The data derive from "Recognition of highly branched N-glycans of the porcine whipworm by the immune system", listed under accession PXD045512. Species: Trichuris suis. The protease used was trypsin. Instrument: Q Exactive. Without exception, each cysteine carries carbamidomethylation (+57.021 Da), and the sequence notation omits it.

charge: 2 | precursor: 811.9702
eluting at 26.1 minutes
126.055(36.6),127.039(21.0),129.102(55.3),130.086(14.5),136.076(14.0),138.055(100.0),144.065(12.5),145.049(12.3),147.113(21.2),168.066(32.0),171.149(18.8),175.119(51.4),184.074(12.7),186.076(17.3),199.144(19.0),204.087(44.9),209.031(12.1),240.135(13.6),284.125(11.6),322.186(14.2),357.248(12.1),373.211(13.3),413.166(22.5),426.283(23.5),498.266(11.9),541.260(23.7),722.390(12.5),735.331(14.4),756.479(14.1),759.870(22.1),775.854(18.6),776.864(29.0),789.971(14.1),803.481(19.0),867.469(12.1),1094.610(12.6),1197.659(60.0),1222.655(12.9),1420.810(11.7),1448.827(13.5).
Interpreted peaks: 175.119 (y1) | 756.479 (y6) | 1197.659 (y10) | 199.144 (b2) | 426.283 (b4) | 867.469 (b8) | 498.266 (b9 2+) | 1222.655 (b11) | 1448.827 (b13) | 171.149 (a2)
Best candidate: VVARPTNEQVQLLR (0.99)
Precursor mass error: -0.3 ppm
Matched intensity: 26%
Neutral mass: 1621.926 Da
Order not fixed by the main ion series: A3-R4, P5-E8, V10-Q11